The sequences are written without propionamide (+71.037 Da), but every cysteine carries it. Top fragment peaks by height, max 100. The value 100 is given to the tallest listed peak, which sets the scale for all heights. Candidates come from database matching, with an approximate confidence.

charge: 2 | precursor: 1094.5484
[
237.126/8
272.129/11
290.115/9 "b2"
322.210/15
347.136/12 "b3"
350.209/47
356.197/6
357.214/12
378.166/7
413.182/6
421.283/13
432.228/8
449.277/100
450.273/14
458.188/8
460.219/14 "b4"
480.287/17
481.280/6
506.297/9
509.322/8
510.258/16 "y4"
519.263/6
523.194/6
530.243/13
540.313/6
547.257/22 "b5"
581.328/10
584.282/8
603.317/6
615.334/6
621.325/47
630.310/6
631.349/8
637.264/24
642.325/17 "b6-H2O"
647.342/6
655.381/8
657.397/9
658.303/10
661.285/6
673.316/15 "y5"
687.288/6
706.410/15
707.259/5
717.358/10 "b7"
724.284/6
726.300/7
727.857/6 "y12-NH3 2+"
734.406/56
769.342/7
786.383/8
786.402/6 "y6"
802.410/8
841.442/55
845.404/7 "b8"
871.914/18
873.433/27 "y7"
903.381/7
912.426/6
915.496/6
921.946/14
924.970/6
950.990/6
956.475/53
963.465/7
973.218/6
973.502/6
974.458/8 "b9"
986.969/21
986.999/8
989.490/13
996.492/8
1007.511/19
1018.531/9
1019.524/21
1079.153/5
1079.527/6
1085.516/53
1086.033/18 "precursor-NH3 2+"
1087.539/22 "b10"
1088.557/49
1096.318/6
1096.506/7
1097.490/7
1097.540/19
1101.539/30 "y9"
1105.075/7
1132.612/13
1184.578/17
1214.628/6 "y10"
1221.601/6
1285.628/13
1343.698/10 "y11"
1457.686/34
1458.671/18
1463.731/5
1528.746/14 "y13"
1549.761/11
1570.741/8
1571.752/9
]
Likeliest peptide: W(diox)AGLSIGQEIEVSLYTFDK, probability 0.85; or another sequence or form, probability 0.15
Modifications: dioxidation on W1
Chemical formula: C100H150N22O33
Error: +4.0 ppm
Bond coverage: 13 of 18
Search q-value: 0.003
Protein: Vesicle-fusing ATPase (NSF, P46459)
Location: 69-87
Taxon: Homo sapiens

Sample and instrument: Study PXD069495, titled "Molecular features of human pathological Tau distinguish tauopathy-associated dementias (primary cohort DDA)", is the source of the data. Sample organism: Homo sapiens. The sample: material: cerebral cortex; clinical group: chronic traumatic encephalopathy; extract: sarkosyl-insoluble fraction. The protein sample was treated with trypsin for digestion. For these measurements the instrument was timsTOF Pro.